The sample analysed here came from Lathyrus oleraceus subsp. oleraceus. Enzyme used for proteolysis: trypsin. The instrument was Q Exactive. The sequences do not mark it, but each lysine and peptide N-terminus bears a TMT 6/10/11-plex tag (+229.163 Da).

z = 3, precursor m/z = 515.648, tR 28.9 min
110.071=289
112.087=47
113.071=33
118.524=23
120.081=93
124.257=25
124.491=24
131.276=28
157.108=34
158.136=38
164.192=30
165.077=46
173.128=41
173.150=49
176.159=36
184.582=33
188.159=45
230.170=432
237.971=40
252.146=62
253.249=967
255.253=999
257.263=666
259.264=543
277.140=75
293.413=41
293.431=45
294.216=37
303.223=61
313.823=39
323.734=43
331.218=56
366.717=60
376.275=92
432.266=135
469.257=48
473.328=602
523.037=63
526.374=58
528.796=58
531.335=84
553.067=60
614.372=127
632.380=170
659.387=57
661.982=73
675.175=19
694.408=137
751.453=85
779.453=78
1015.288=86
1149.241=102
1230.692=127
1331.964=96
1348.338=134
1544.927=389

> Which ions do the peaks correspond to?
m/z 110.07: Imm-H
m/z 112.09: Imm-R-NH3
m/z 120.08: Imm-F
m/z 230.17: tag ion
m/z 303.22: a1
m/z 331.22: b1
m/z 376.28: y1
m/z 432.27: b2
m/z 473.33: y2
m/z 531.34: b3
m/z 614.37: b4-H2O
m/z 632.38: b4
m/z 751.45: a5
m/z 779.45: b5
m/z 1544.93: parent

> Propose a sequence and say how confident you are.
TTVTFHRPK [0.99]

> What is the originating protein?
50S ribosomal protein L23, chloroplastic (KIW84_057810, A0A9D4X363, Pisum sativum), residues 61 to 69 (shared; other genes: 2).

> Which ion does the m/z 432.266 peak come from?
The peak at m/z 432.266 comes from b2, that is, the first 2 residues (TT), charge 1+.